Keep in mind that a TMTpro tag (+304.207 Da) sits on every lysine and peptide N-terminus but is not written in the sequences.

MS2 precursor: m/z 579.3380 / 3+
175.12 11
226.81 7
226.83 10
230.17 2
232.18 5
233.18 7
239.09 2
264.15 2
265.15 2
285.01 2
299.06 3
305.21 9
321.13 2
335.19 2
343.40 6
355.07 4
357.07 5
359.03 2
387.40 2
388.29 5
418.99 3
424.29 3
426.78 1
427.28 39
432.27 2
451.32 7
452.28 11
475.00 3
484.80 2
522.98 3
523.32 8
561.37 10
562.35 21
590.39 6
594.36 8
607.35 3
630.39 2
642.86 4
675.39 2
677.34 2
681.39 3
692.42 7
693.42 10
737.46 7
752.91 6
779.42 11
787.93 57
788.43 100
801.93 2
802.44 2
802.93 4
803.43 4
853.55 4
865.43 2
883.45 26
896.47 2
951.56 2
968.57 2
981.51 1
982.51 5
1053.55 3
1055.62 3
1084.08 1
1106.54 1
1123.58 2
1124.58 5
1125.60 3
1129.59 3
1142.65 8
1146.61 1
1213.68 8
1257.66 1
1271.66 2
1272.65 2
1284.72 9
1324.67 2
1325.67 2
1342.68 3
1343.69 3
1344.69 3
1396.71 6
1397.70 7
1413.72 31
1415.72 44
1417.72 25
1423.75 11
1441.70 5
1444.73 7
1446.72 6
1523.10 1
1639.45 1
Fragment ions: 175.12: y1+; 305.21: tag ion; 424.29: a1+; 427.28: y4++; 452.28: b1+; 484.80: y5++; 523.32: b2+; 590.39: y2-NH3+; 594.36: b3+; 607.35: y8++; 642.86: y9++; 681.39: b4+; 737.46: y3-NH3+; 853.55: y4+; 865.43: b6-H2O+; 883.45: b6+; 951.56: y5-NH3+; 968.57: y5+; 982.51: b7+; 1055.62: y6+; 1129.59: b8+; 1142.65: y7+; 1213.68: y8+; 1284.72: y9+
Match: FAASSDVFKR (confident, 99%)
PTMs: only the fixed ones | Calculated mass: 1734.9914 Da | Intensity explained: 27% | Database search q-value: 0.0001 | Observed mass: 1734.992 Da

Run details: Digestion protease: trypsin. MS used: Orbitrap Fusion Lumos.